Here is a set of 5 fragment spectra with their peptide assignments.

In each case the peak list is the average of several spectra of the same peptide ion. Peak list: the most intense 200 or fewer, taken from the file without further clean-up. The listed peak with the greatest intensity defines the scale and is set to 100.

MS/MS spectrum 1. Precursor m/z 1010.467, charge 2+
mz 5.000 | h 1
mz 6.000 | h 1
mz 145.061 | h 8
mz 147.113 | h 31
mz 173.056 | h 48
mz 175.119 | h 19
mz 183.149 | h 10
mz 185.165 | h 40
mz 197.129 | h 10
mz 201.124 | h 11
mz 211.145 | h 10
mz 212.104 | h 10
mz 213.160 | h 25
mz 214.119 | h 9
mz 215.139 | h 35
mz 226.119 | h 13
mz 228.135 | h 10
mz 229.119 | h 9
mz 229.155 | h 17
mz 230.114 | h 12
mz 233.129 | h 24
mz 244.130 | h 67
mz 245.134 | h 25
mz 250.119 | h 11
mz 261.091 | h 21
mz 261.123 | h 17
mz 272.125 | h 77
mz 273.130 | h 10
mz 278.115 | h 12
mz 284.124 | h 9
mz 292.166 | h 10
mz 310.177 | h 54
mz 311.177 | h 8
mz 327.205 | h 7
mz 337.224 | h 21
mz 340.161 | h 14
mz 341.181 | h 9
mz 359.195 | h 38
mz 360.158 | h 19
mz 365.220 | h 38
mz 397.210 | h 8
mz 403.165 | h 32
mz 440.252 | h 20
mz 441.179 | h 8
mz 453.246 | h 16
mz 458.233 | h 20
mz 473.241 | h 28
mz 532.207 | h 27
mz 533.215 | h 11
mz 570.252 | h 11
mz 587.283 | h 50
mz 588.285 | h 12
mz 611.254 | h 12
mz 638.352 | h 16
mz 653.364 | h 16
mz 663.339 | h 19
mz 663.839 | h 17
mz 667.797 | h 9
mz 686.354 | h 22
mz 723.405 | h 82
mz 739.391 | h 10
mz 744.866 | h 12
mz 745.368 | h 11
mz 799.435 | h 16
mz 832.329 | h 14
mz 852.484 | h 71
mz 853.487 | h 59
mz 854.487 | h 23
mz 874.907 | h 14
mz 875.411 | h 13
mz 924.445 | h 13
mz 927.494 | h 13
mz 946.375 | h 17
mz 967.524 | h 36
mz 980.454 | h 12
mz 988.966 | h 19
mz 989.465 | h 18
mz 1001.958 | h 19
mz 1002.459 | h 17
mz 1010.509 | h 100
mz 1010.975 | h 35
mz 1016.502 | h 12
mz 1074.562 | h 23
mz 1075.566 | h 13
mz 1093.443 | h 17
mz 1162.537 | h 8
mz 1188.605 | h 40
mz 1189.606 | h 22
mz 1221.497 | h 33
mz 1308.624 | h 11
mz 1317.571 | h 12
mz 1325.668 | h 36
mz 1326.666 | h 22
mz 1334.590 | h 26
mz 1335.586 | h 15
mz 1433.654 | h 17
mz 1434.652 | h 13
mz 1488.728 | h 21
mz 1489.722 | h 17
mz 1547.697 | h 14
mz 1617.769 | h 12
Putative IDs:
* [+43.0058]-EVMEYHNFQLVNYYK (99%)
Modifications: carbamylation on the N-terminus
Organism: Escherichia coli
Peak assignments: 147.113 is y1 +K, 310.177 is y2 +Y, 473.241 is y3 +Y, 587.283 is y4 +N, 686.354 is y5 +V, 799.435 is y6 +L, 927.494 is y7 +Q, 1074.562 is y8 +F, 1188.605 is y9 +N, 1325.668 is y10 +H, 663.339 is y10++, 1488.728 is y11 +Y, 744.866 is y11++, 1617.769 is y12 +E, 874.907 is y13++ +M, 924.445 is y14++ +V, 173.056 is b1 +[+43.0058]-E, 272.125 is b2 +V, 403.165 is b3 +M, 532.207 is b4 +E, 832.329 is b6 +YH, 946.375 is b7 +N, 1093.443 is b8 +F, 1221.497 is b9 +Q, 611.254 is b9++, 1334.590 is b10 +L, 667.797 is b10++, 1433.654 is b11 +V, 1547.697 is b12 +N, 292.166 is y2-H2O, 570.252 is y4-NH3, 1317.571 is b10-NH3, 145.061 is a1, 244.130 is a2, 1001.958 is prec-NH3++, 185.165 is internal-LV-CO, 213.160 is internal-LV, 214.119 is internal-VN, 250.119 is internal-NY-CO, 261.091 is internal-ME, 278.115 is internal-NY, 327.205 is internal-LVN, 360.158 is internal-VME, 441.179 is internal-NYY, 245.134 is a2 iso1, 273.130 is b2 iso1, 311.177 is y2 iso1, 533.215 is b4 iso1, 588.285 is y4 iso1, 663.839 is y10++ iso1, 745.368 is y11++ iso1, 875.411 is y13++ iso1, 1002.459 is prec-NH3++ iso1, 1075.566 is y8 iso1, 1189.606 is y9 iso1, 1326.666 is y10 iso1, 1335.586 is b10 iso1, 1434.652 is b11 iso1, 1489.722 is y11 iso1

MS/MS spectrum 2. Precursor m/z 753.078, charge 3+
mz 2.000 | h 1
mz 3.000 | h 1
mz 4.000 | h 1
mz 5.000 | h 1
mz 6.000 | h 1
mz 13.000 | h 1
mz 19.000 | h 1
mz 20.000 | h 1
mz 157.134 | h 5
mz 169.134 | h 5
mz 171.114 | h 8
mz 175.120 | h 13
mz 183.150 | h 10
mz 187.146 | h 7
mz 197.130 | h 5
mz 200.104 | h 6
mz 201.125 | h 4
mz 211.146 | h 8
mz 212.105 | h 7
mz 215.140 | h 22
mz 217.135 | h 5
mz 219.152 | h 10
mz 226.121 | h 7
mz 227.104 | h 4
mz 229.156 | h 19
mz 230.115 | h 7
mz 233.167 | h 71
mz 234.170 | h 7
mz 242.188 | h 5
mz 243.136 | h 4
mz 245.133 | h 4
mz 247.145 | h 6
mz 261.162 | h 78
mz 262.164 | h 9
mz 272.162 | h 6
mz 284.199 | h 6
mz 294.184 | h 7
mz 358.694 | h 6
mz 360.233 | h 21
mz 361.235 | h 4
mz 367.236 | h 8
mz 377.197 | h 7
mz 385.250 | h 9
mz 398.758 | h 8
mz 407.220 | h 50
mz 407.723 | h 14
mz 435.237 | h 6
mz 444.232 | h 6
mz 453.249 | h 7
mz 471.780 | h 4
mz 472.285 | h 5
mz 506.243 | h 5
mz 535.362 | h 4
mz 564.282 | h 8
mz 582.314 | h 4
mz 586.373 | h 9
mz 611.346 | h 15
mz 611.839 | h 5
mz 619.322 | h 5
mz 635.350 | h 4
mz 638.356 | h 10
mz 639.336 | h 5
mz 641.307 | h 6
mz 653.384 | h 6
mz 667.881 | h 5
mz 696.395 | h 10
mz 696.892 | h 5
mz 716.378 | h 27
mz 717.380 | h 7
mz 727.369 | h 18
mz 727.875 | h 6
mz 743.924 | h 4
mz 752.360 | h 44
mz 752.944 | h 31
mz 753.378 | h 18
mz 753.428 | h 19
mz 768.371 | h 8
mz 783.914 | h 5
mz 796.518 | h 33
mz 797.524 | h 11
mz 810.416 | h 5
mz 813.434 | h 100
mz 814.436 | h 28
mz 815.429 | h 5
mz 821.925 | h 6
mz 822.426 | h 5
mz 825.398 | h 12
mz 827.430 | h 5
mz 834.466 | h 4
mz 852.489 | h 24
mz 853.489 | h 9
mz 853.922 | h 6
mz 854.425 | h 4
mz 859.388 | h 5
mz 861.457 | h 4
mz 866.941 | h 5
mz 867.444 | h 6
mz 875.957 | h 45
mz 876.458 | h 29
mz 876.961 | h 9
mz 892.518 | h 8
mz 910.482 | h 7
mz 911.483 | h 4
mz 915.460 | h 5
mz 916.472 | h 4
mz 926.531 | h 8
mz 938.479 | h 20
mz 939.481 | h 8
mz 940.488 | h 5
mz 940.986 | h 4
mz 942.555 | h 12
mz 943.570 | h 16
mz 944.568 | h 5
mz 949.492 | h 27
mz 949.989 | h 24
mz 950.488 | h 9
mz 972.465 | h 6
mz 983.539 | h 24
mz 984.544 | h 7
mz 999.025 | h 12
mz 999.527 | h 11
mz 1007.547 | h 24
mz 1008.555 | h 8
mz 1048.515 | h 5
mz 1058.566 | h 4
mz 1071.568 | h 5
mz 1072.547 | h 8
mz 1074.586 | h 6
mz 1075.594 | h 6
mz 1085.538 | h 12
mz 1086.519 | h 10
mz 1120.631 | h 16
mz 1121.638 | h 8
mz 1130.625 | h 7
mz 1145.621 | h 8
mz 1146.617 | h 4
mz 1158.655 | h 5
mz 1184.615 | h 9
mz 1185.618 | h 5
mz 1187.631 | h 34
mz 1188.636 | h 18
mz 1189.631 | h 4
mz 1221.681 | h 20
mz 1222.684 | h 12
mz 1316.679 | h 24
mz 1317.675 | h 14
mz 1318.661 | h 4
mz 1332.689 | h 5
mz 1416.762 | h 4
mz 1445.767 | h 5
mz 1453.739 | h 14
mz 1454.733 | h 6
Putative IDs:
* LN[+0.9840]LAGVSGSADLSQFPIALVQR (85%)
* LNLAGVSGSADLSQ[+0.9840]FPIALVQR (5%)
Same sequence; the site is what is uncertain.
Modifications: deamidation on N2
Organism: Escherichia coli
Peak assignments (top candidate): 175.120 is y1 +R, 586.373 is y5, 796.518 is y7 +PI, 398.758 is y7++, 943.570 is y8 +F, 472.285 is y8++, 1158.655 is y10 +SQ, 1072.547 is y21++, 926.531 is y8-NH3, 949.492 is y19-H2O++, 453.249 is b5-NH3, 638.356 is b7-H2O, 639.336 is b7-NH3, 201.125 is a2, 797.524 is y7 iso1, 944.568 is y8 iso1, 949.989 is y19-H2O++ iso1, 950.488 is y19-H2O++ iso2

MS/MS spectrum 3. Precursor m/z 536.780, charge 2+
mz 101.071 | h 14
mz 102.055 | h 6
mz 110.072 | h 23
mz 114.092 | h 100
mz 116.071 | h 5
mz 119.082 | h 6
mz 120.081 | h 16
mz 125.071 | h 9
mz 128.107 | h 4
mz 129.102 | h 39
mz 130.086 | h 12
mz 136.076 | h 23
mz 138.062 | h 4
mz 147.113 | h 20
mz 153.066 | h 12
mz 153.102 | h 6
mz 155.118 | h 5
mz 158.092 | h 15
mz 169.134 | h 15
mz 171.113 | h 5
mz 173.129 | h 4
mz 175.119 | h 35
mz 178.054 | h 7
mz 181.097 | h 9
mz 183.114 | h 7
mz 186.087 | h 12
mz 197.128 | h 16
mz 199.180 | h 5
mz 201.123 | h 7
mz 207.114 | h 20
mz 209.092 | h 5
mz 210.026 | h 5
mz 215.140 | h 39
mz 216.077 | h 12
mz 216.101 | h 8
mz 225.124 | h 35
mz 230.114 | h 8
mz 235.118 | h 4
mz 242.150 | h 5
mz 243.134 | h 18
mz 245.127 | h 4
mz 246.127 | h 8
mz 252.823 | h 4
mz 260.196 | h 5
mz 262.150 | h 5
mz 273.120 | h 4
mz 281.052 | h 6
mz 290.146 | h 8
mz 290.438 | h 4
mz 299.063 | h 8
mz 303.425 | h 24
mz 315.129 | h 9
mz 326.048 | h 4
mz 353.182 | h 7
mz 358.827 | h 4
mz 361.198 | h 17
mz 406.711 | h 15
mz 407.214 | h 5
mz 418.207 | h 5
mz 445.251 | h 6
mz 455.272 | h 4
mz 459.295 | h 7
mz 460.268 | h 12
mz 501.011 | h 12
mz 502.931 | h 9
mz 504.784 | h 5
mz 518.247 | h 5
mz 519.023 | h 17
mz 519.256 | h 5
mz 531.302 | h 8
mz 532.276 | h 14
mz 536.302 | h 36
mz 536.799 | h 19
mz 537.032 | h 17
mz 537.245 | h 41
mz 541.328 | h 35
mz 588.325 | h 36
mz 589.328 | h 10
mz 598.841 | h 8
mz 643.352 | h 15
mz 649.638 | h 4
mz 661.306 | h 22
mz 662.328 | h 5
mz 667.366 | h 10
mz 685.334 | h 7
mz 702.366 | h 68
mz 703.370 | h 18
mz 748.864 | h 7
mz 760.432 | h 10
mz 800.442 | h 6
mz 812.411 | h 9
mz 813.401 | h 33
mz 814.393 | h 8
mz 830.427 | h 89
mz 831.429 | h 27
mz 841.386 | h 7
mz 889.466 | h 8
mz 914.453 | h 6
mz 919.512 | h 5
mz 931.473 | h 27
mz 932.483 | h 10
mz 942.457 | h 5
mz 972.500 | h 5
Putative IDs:
* [+42.0106]-VTQNGAVWR (99%)
Modifications: acetylation on the N-terminus
Organism: Escherichia coli
Peak assignments: 175.119 is y1 +R, 361.198 is y2 +W, 460.268 is y3 +V, 531.302 is y4 +A, 588.325 is y5 +G, 702.366 is y6 +N, 830.427 is y7 +Q, 931.473 is y8 +T, 243.134 is b2 +[+42.0106]-VT, 158.092 is y1-NH3, 813.401 is y7-NH3, 914.453 is y8-NH3, 225.124 is b2-H2O, 353.182 is b3-H2O, 114.092 is a1, 215.140 is a2, 171.113 is internal-AV, 230.114 is internal-TQ, 101.071 is imm(Q), 589.328 is y5 iso1, 703.370 is y6 iso1, 814.393 is y7-NH3 iso1, 831.429 is y7 iso1, 932.483 is y8 iso1

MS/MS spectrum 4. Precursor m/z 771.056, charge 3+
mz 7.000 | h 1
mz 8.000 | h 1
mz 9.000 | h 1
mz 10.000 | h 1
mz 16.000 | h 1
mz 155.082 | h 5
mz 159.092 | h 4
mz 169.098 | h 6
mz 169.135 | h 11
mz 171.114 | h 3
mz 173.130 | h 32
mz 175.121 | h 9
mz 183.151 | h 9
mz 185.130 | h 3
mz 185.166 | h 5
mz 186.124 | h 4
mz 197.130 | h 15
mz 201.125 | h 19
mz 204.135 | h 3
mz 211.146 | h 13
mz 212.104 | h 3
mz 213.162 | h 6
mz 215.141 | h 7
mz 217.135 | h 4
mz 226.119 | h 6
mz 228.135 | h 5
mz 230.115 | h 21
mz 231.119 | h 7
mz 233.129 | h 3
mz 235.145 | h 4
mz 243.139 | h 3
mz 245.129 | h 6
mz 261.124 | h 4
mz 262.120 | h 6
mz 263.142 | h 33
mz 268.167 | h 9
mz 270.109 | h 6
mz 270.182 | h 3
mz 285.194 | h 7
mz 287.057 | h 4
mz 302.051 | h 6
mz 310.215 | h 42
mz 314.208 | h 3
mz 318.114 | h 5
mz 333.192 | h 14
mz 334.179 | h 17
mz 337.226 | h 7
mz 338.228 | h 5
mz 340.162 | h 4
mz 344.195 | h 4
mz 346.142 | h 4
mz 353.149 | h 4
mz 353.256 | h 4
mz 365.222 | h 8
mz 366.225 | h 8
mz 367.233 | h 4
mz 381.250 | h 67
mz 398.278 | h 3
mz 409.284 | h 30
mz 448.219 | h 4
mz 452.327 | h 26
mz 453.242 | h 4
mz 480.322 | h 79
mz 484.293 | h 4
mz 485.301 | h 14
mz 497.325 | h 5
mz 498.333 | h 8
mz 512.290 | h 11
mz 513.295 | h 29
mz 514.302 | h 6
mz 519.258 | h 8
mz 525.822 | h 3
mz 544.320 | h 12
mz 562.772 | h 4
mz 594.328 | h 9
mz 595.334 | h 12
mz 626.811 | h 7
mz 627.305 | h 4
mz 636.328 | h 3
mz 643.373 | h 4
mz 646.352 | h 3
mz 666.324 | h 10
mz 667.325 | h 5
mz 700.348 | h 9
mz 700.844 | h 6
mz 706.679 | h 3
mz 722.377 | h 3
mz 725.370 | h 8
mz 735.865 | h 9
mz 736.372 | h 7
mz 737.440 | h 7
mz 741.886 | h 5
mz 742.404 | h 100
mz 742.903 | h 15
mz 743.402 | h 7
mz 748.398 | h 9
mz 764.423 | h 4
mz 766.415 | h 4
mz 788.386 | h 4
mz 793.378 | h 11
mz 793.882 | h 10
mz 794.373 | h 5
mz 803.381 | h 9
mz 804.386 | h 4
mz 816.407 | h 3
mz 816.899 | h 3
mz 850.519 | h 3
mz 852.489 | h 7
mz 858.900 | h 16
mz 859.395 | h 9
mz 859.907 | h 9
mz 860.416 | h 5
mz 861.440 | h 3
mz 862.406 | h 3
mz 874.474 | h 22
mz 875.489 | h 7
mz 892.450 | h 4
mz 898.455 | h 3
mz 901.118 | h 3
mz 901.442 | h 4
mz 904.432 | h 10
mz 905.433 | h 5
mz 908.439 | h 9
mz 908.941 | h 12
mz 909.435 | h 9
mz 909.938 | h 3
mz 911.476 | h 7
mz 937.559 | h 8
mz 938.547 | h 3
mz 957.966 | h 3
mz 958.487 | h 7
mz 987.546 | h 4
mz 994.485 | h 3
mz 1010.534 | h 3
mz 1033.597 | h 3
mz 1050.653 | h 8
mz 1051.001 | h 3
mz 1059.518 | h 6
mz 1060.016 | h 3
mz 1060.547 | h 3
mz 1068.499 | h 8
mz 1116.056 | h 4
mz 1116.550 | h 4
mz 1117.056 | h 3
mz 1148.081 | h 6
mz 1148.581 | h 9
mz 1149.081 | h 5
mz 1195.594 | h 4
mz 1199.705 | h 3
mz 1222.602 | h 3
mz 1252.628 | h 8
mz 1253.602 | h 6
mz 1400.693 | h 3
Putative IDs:
* PVALVVM[+15.9949]DAFGKYTHFADASR (99%)
Modifications: oxidation on M7
Organism: Escherichia coli
Peak assignments: 175.121 is y1 +R, 333.192 is y3 +AS, 448.219 is y4 +D, 519.258 is y5 +A, 666.324 is y6 +F, 803.381 is y7 +H, 904.432 is y8 +T, 1195.594 is y10 +KY, 1252.628 is y11 +G, 626.811 is y11++, 700.348 is y12++ +F, 735.865 is y13++ +A, 793.378 is y14++ +D, 197.130 is b2 +PV, 268.167 is b3 +A, 381.250 is b4 +L, 480.322 is b5 +V, 245.129 is y2-NH3, 169.135 is a2, 353.256 is a4, 452.327 is a5, 627.305 is y11++ iso1, 667.325 is y6 iso1, 700.844 is y12++ iso1, 736.372 is y13++ iso1, 793.882 is y14++ iso1, 794.373 is y14++ iso2, 804.386 is y7 iso1, 905.433 is y8 iso1

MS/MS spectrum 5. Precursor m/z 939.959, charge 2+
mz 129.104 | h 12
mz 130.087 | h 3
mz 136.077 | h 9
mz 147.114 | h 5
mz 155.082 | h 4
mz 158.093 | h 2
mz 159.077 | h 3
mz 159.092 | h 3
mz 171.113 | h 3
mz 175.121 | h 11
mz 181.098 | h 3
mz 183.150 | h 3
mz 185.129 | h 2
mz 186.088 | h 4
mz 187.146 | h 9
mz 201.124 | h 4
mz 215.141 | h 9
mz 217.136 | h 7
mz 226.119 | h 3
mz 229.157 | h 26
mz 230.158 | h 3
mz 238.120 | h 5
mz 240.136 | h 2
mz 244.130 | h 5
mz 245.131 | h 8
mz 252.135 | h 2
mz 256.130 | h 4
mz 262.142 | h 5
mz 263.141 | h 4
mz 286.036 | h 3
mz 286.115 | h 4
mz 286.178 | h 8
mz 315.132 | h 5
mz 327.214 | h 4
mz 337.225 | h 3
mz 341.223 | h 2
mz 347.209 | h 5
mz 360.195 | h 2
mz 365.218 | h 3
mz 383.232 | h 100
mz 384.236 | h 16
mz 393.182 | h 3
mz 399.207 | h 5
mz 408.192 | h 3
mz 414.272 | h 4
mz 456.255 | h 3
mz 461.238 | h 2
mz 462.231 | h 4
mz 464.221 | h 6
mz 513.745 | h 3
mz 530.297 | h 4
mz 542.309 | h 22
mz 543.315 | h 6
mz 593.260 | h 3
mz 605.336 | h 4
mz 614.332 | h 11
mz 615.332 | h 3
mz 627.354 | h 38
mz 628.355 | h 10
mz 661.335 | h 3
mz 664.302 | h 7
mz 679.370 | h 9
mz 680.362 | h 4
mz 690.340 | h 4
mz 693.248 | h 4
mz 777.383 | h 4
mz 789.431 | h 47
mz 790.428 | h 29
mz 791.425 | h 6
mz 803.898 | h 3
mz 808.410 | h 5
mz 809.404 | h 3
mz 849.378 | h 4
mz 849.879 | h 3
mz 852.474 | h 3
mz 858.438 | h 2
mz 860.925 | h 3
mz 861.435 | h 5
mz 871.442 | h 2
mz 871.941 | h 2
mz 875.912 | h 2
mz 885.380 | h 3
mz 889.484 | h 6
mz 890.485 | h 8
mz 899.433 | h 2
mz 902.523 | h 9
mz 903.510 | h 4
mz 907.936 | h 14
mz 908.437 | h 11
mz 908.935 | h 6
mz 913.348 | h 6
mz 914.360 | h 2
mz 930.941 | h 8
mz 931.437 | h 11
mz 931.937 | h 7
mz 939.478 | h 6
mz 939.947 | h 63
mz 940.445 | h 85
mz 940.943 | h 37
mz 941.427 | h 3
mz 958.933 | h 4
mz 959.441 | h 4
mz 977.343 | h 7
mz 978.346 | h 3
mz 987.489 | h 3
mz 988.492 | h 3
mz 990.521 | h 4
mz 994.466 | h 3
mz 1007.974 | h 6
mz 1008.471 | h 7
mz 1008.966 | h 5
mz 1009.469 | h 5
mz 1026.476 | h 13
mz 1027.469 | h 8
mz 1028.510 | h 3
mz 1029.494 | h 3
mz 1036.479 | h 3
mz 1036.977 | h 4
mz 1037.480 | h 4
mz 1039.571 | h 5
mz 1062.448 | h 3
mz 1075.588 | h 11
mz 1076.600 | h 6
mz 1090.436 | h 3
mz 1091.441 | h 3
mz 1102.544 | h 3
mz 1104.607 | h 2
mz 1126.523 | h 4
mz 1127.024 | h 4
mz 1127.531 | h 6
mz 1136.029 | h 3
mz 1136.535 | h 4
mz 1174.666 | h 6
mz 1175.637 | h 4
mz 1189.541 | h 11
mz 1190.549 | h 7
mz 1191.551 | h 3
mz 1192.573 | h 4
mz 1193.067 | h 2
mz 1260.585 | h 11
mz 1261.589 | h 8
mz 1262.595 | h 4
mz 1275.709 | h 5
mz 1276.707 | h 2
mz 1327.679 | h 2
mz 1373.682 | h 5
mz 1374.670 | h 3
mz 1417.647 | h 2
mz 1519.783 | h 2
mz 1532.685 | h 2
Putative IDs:
* SANSDETVGKLIAEAMDK (99%)
Modifications: none
Organism: Escherichia coli
Peak assignments: 147.114 is y1 +K, 262.142 is y2 +D, 393.182 is y3 +M, 464.221 is y4 +A, 593.260 is y5 +E, 664.302 is y6 +A, 777.383 is y7 +I, 890.485 is y8 +L, 1075.588 is y10 +GK, 1174.666 is y11 +V, 1275.709 is y12 +T, 1519.783 is y14 +DE, 803.898 is y15++ +S, 860.925 is y16++ +N, 159.077 is b2 +SA, 1102.544 is b11, 129.104 is y1-H2O, 130.087 is y1-NH3, 244.130 is y2-H2O, 245.131 is a3, 931.437 is prec-NH3++, 861.435 is y16++ iso1, 931.937 is prec-NH3++ iso1, 1076.600 is y10 iso1, 1276.707 is y12 iso1

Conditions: organism=Escherichia coli. Fragment ions were generated by HCD.